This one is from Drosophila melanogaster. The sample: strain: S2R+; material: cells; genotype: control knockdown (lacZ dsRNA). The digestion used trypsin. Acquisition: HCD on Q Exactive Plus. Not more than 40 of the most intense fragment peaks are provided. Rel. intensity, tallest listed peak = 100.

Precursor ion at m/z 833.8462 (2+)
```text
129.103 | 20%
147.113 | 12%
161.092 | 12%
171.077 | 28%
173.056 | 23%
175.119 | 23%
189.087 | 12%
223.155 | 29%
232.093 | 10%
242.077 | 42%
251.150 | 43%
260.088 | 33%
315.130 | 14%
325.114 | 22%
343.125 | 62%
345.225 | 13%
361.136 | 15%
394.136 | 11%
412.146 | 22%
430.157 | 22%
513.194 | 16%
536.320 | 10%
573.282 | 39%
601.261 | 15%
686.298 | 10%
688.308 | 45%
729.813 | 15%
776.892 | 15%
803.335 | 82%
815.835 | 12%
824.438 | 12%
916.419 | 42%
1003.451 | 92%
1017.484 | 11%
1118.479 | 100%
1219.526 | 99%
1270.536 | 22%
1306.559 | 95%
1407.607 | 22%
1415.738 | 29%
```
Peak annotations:
161.092: int ST-CO
171.077: int ST-H2O
173.056: b2
175.119: y1
189.087: int ST
232.093: a3
242.077: b3-H2O
260.088: b3
343.125: b4-H2O
345.225: y3
361.136: b4
430.157: b5-H2O
573.282: y4
601.261: y10-H2O²⁺
688.308: y5
803.335: y6
916.419: y7
1003.451: y8
1118.479: y9
1219.526: y10
1306.559: y11
1407.607: y12
Putative peptide: DGSTSTDSLDDC[+125.0477]GLR (0.99)
Formula: C64H103N19O31S
Calculated mass: 1665.6788 Da
Precursor mass error: -0.6 ppm
Explained intensity: 74%
Bond coverage: 12 of 14
Protein match: Uncharacterized protein DmX (Rbcn-3A, Q24593)
Residues: 1873-1887